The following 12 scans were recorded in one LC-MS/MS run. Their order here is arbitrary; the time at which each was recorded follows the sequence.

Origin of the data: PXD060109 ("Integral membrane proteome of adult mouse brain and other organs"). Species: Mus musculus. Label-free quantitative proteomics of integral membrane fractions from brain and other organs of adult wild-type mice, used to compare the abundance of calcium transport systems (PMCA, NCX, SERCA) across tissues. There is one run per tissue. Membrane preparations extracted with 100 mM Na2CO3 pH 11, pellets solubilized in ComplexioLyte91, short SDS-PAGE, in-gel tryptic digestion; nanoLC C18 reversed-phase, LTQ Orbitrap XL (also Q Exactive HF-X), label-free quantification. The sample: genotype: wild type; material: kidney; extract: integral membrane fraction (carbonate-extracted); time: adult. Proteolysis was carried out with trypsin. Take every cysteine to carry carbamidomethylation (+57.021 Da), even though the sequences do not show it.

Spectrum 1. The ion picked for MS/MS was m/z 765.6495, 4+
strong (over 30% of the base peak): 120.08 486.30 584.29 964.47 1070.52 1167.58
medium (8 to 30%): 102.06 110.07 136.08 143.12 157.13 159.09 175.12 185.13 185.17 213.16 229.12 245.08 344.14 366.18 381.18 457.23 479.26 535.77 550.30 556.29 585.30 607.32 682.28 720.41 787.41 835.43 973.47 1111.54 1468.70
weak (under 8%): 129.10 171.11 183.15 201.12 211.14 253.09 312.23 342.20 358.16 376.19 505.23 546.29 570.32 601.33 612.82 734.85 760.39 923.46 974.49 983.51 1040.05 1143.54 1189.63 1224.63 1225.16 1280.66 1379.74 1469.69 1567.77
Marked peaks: imm. E = 102.06, imm. H = 110.07, imm. F = 120.08, int. GI-CO = 143.12, int. IA-CO = 157.13, imm. W = 159.09, int. GI = 171.11, y(1) = 175.12, int. LP-CO = 183.15, int. IA = 185.13, int. VI-CO = 185.17, int. DL-CO = 201.12, int. LP = 211.14, int. VI = 213.16, int. DL = 229.12, int. DE = 245.08, b(2) = 253.09, int. VIV = 312.23, int. DLI = 342.20, int. DEV = 344.14, int. IDE = 358.16, b(3) = 366.18, int. FLD = 376.19, int. PPGE = 381.18, int. LDEV = 457.23, b(4) = 479.26, y(4) = 486.30, int. IDEF = 505.23, y(9) 2+ = 535.77, b(5) = 550.30, y(10) 2+ = 584.29, y(5) = 601.33, b(6) = 607.32, int. PPGEWD = 682.28, b(7) = 720.41, b(13) 2+ = 734.85, y(6) = 787.41, b(8) = 835.43, b(9) = 964.47, y(8) = 973.47, y(18)-NH3 2+ = 1040.05, y(9) = 1070.52, b(10) = 1111.54, y(10) = 1167.58, b(11) = 1224.63, y(11) = 1280.66, y(12) = 1379.74, b(13) = 1468.70, b(14) = 1567.77
Candidates, best first:
1. HDLIAGIDEFLDEVIVLPPGEWDPTIR | 99%
RT: 147.7 min

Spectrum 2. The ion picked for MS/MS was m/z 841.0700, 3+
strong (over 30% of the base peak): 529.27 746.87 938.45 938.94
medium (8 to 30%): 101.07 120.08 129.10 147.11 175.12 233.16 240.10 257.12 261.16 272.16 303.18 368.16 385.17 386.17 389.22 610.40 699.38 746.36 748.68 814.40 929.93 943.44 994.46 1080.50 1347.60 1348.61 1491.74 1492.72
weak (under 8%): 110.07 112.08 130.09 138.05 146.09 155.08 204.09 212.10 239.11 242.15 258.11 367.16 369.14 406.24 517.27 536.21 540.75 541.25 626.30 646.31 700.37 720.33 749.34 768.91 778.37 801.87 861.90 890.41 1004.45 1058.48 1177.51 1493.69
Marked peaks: imm. Q = 101.07, imm. H = 110.07, imm. F = 120.08, int. PG = 155.08, y(1) = 175.12, int. PN = 212.10, a(2) = 233.16, int. QE-H2O = 240.10, int. LQ = 242.15, int. QQ = 257.12, int. QE = 258.11, b(2) = 261.16, y(2) = 303.18, int. QQE-H2O = 368.16, int. EPGT = 385.17, int. QQE = 386.17, b(3) = 389.22, b(4) = 517.27, y(4) = 529.27, y(9) 2+ = 540.75, y(9) 2+ isotope = 541.25, b(5) = 646.31, y(6) = 699.38, y(13) 2+ = 746.36, y(14)-H2O 2+ = 801.87, y(7) = 814.40, y(17)-NH3 2+ = 929.93, y(17) 2+ = 938.45, y(8) = 943.44, y(18)-NH3 2+ = 994.46, y(19)-NH3 2+ = 1058.48, y(9) = 1080.50, y(13) = 1491.74
Candidates, best first:
1. FLQQEPGTEPNSIHEDAVPEQR | 99%
RT: 71.2 min

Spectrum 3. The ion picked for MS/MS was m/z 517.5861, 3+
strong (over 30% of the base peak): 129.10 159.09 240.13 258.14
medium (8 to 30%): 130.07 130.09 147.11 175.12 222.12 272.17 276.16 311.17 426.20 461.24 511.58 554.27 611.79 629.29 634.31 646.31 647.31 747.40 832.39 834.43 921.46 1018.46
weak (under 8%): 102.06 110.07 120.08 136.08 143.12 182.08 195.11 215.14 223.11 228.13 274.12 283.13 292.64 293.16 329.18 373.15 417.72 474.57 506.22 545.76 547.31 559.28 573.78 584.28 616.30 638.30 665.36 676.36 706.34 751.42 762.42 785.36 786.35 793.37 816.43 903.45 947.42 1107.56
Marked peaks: a(1) = 102.06, y(1)-H2O = 129.10, y(1)-NH3 = 130.09, y(1) = 147.11, imm. W = 159.09, b(2)-H2O = 240.13, b(2) = 258.14, int. WS = 274.12, y(2) = 276.16, b(3)-H2O = 311.17, b(3) = 329.18, y(7) 2+ = 417.72, b(4)-H2O = 426.20, y(8) 2+ = 461.24, y(12) 3+ = 474.57, prec-H2O 3+ = 511.58, y(9)-NH3 2+ = 545.76, y(9) 2+ = 554.27, y(10) 2+ = 611.79, y(5)-H2O = 616.30, b(11)-H2O 2+ = 629.29, y(5) = 634.31, b(11) 2+ = 638.30, y(11) 2+ = 647.31, y(6) = 747.40, y(7)-H2O = 816.43, y(7) = 834.43, y(8)-H2O = 903.45, y(8) = 921.46
Candidates, best first:
1. EKADWSSLSRDEK | 99%
RT: 52.4 min

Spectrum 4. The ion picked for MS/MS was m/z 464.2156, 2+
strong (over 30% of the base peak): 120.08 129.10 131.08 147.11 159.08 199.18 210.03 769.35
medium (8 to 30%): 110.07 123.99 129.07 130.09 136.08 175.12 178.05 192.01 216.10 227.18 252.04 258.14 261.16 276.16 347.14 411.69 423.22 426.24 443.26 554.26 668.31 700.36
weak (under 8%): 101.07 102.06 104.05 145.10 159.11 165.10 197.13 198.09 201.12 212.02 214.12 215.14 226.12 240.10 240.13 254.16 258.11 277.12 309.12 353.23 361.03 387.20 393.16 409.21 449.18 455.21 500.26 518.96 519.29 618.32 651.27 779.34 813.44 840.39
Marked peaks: imm. E = 102.06, imm. M = 104.05, imm. F = 120.08, y(1)-H2O = 129.10, y(1)-NH3 = 130.09, a(2) = 131.08, y(1) = 147.11, b(2) = 159.08, int. TN-H2O = 198.09, int. TN = 216.10, y(2)-H2O = 258.14, y(2) = 276.16, int. FE = 277.12, int. TNM = 347.14, int. NMF = 393.16, y(7)-H2O 2+ = 411.69, y(3) = 423.22, prec-H2O 2+ = 455.21, y(4) = 554.26, y(5) = 668.31, y(6) = 769.35, y(7) = 840.39
Candidates, best first:
1. SATNMFEK | 99%
RT: 50.3 min

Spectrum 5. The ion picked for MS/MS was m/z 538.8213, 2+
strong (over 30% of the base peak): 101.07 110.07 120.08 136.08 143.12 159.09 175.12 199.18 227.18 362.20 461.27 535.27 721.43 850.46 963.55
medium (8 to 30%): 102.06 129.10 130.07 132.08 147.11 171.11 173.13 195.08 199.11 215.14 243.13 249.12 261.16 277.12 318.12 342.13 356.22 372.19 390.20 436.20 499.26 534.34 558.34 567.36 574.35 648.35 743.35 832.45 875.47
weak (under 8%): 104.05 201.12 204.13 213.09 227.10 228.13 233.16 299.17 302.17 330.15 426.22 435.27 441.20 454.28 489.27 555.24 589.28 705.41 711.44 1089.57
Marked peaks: imm. E = 102.06, imm. F = 120.08, y(1)-H2O = 129.10, y(1) = 147.11, int. VT-CO = 173.13, a(2) = 199.18, int. VT = 201.12, y(2) = 204.13, int. LE-CO = 215.14, b(2) = 227.18, int. LE = 243.13, int. EF-CO = 249.12, y(3) = 261.16, int. EF = 277.12, b(3) = 356.22, y(4) = 362.20, int. LEF = 390.20, y(5) = 461.27, int. EFIV = 489.27, y(6) = 574.35, y(7) = 721.43, y(8)-H2O = 832.45, y(8) = 850.46, y(9) = 963.55
Candidates, best first:
1. ILEFIVTGGK | 99%
RT: 103.7 min

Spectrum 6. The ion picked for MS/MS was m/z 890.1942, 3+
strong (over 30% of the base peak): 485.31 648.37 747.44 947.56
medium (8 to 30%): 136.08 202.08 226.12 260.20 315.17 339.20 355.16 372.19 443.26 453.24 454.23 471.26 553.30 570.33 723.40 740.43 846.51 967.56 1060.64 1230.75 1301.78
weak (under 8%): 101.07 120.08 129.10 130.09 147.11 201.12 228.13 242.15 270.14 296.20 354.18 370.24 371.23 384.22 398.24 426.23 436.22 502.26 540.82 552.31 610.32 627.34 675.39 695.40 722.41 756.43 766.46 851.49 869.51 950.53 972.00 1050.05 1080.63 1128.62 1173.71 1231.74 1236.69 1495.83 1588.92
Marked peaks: imm. Q = 101.07, y(1)-H2O = 129.10, y(1)-NH3 = 130.09, imm. Y = 136.08, y(1) = 147.11, int. IS = 201.12, b(2) = 202.08, int. PQ = 226.12, int. NL = 228.13, int. QL = 242.15, y(2) = 260.20, b(3) = 315.17, int. PQL = 339.20, b(4)-H2O = 354.18, b(4)-NH3 = 355.16, y(3)-H2O = 370.24, y(3)-NH3 = 371.23, b(4) = 372.19, int. NLGV = 384.22, a(5) = 443.26, b(5)-H2O = 453.24, b(5)-NH3 = 454.23, b(5) = 471.26, y(4) = 485.31, int. YPQL = 502.26, b(6)-H2O = 552.31, b(6)-NH3 = 553.30, b(6) = 570.33, b(7)-NH3 = 610.32, b(7) = 627.34, y(5) = 648.37, b(8)-H2O = 722.41, b(8)-NH3 = 723.40, b(8) = 740.43, y(6) = 747.44, y(7) = 846.51, y(8) = 947.56, b(11)-NH3 = 950.53, b(11) = 967.56, y(9) = 1060.64, b(12) = 1080.63, y(11) = 1230.75, b(14)-H2O = 1236.69, y(12) = 1301.78, y(15) = 1588.92
Candidates, best first:
1. SNLGVVGLGGLISSLAGLLTVVYPQLK | 99%
RT: 153.4 min

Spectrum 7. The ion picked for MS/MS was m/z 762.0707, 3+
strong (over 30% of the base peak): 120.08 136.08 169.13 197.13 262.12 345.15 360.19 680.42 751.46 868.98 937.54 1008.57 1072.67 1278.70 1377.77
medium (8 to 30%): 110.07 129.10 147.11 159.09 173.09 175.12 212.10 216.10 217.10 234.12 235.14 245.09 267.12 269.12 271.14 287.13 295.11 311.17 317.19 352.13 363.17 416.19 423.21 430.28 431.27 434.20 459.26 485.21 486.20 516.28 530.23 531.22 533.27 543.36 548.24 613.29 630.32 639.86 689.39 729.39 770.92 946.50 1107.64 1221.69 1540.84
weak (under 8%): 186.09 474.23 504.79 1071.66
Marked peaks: imm. H = 110.07, imm. F = 120.08, imm. Y = 136.08, imm. W = 159.09, int. PV-CO = 169.13, int. TA = 173.09, y(1) = 175.12, int. AN = 186.09, int. PV = 197.13, int. NP = 212.10, int. NT = 216.10, a(2) = 234.12, b(2)-NH3 = 245.09, b(2) = 262.12, int. NTA-H2O = 269.12, int. VGN = 271.14, int. NTA = 287.13, int. NPV = 311.17, y(3) = 317.19, b(3)-H2O = 345.15, int. PVY = 360.19, b(3) = 363.17, b(4)-H2O = 416.19, y(4) = 430.28, b(4) = 434.20, int. PVYV = 459.26, int. NPVY = 474.23, y(9) 2+ = 504.79, int. PVYVG = 516.28, b(5)-H2O = 530.23, b(5)-NH3 = 531.22, y(5) = 543.36, b(5) = 548.24, y(12) 2+ = 639.86, y(6) = 680.42, y(13) 2+ = 689.39, y(7) = 751.46, y(14) 2+ = 770.92, y(16) 2+ = 868.98, y(8) = 937.54, y(9) = 1008.57, y(10) = 1107.64, y(11) = 1221.69, y(12) = 1278.70, y(13) = 1377.77, y(14) = 1540.84
Candidates, best first:
1. FNTANPVYVGNVAWAHILAAR | 99%
RT: 132.4 min

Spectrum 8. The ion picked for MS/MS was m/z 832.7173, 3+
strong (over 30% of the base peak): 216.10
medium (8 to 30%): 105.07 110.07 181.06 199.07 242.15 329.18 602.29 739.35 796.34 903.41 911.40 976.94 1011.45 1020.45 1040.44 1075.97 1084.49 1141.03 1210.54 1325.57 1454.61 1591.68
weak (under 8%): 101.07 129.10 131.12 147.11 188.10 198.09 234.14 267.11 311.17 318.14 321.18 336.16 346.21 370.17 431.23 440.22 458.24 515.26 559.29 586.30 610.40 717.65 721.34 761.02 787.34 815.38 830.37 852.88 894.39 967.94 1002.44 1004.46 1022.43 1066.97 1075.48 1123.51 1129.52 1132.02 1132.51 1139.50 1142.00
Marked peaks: imm. Q = 101.07, imm. H = 110.07, y(1)-H2O = 129.10, y(1) = 147.11, a(2) = 188.10, b(2)-H2O = 198.09, b(2)-NH3 = 199.07, b(2) = 216.10, y(2) = 234.14, int. QL = 242.15, int. HE = 267.11, b(3)-H2O = 311.17, int. SFT-H2O = 318.14, y(3) = 321.18, b(3) = 329.18, int. SFT = 336.16, y(7) 2+ = 370.17, b(4)-NH3 = 440.22, y(4) = 458.24, y(5) = 515.26, y(6) = 602.29, y(7)-H2O = 721.34, y(7) = 739.35, y(21) 3+ = 761.02, y(15)-H2O 2+ = 787.34, y(15) 2+ = 796.34, y(16) 2+ = 852.88, y(17)-H2O 2+ = 894.39, y(17) 2+ = 903.41, y(9) = 911.40, y(18)-H2O 2+ = 967.94, y(18) 2+ = 976.94, b(19)-NH3 2+ = 1011.45, y(19) 2+ = 1020.45, y(10)-H2O = 1022.43, y(10) = 1040.44, y(20)-H2O 2+ = 1075.48, y(20)-NH3 2+ = 1075.97, y(20) 2+ = 1084.49, y(21)-NH3 2+ = 1132.51, y(11) = 1139.50, y(21) 2+ = 1141.03, y(12) = 1210.54, y(13) = 1325.57, y(14) = 1454.61, y(15) = 1591.68
Candidates, best first:
1. SQLQSFTIHEDAVEGDHSGHSSK | 99%
RT: 65.4 min

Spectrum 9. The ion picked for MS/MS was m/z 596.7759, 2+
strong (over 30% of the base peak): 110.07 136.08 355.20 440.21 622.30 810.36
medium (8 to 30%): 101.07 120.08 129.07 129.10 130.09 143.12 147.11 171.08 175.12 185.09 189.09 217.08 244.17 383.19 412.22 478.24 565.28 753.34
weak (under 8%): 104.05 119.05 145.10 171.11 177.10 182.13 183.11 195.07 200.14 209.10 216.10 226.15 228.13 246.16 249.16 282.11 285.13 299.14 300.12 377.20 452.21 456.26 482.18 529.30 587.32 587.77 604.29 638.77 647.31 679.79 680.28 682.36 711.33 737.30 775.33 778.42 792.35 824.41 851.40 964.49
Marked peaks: imm. Q = 101.07, imm. M = 104.05, int. GL-CO = 143.12, int. ST-H2O = 171.08, int. GL = 171.11, y(1) = 175.12, a(2) = 185.09, int. ST = 189.09, b(2)-H2O = 195.07, int. GLG = 228.13, y(2) = 246.16, a(4) = 355.20, y(3) = 377.20, b(4) = 383.19, a(5) = 412.22, b(5) = 440.21, y(4) = 478.24, y(5) = 565.28, prec-H2O 2+ = 587.77, y(6)-H2O = 604.29, y(6) = 622.30, y(7) = 753.34, y(8)-H2O = 792.35, y(8) = 810.36
Candidates, best first:
1. (pyro)-QTGLGMGSTMAR | 99%
RT: 76.5 min

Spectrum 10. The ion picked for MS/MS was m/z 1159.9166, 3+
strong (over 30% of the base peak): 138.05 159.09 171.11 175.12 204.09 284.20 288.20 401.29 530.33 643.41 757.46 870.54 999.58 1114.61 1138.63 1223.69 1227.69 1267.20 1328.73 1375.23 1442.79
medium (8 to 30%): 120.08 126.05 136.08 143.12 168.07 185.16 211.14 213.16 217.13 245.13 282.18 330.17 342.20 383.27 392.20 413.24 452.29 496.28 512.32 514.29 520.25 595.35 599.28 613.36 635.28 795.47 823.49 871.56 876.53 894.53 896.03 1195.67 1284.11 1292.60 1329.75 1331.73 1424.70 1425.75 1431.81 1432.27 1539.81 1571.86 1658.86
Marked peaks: imm. F = 120.08, a(2) = 143.12, b(2) = 171.11, y(1) = 175.12, int. VL-CO = 185.16, int. PL = 211.14, int. VL = 213.16, int. PF-CO = 217.13, int. PF = 245.13, int. PLA = 282.18, b(3) = 284.20, y(2) = 288.20, int. VET = 330.17, int. LVE = 342.20, b(4) = 383.27, int. PFF = 392.20, y(3) = 401.29, y(4)-H2O = 512.32, int. PFFQ = 520.25, y(4) = 530.33, b(6)-H2O = 595.35, b(6) = 613.36, int. PFFQD = 635.28, y(5) = 643.41, y(6) = 757.46, b(8) = 823.49, y(7) = 870.54, b(9) = 894.53, y(8) = 999.58, y(9) = 1114.61, y(10) = 1227.69, y(21) 2+ = 1292.60, y(12)-NH3 = 1425.75, y(12) = 1442.79, y(14) = 1658.86
Candidates, best first:
1. AVLVETPLAPFFQDCMSENTLDELNIELLR | 99%
RT: 144.1 min

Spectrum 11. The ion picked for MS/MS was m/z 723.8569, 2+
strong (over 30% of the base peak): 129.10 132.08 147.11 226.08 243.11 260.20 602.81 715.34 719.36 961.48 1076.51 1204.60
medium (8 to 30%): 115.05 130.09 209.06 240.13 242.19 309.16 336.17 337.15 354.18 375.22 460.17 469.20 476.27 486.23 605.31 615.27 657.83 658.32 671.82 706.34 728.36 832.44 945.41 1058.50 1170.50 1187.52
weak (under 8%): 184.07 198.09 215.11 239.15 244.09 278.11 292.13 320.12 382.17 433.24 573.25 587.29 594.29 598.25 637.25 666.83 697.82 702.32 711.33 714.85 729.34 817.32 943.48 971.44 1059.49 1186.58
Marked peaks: y(1)-H2O = 129.10, y(1)-NH3 = 130.09, y(1) = 147.11, a(2) = 215.11, b(2)-NH3 = 226.08, y(2)-H2O = 242.19, b(2) = 243.11, int. NE = 244.09, y(2) = 260.20, b(3)-NH3 = 354.18, y(3) = 375.22, int. NETD = 460.17, b(4)-NH3 = 469.20, y(4) = 476.27, b(4) = 486.23, y(10)-NH3 2+ = 594.29, b(5)-NH3 = 598.25, y(10) 2+ = 602.81, y(5) = 605.31, b(5) = 615.27, y(11)-H2O 2+ = 657.83, y(11)-NH3 2+ = 658.32, y(11) 2+ = 666.83, b(6)-NH3 = 711.33, prec-H2O 2+ = 714.85, prec-NH3 2+ = 715.34, y(6) = 719.36, b(6) = 728.36, y(7) = 832.44, y(8)-H2O = 943.48, y(8) = 961.48, b(8) = 971.44, y(9)-H2O = 1058.50, y(9)-NH3 = 1059.49, y(9) = 1076.51, b(10)-NH3 = 1170.50, y(10)-H2O = 1186.58, b(10) = 1187.52, y(10) = 1204.60
Candidates, best first:
1. NQKDEINETDLK | 99%
RT: 43.6 min

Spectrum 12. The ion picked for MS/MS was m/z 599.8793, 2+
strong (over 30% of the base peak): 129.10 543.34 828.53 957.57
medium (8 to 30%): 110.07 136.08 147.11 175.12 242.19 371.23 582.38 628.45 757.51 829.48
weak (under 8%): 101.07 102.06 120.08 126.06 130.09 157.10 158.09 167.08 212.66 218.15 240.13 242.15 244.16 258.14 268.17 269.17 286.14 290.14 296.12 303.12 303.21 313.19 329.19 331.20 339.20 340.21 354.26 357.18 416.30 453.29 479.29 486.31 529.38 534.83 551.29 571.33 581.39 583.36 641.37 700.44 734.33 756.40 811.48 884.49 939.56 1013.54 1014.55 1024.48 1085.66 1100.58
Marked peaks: imm. E = 102.06, y(1)-H2O = 129.10, y(1)-NH3 = 130.09, y(1) = 147.11, b(2) = 242.19, y(2) = 303.21, b(3) = 371.23, y(3) = 416.30, y(8) 2+ = 479.29, y(4) = 529.38, y(9) 2+ = 543.34, y(5) = 628.45, y(7) = 828.53, y(8)-H2O = 939.56, y(8) = 957.57, y(9) = 1085.66
Candidates, best first:
1. IKEAEVIIRK | 99%
RT: 43.5 min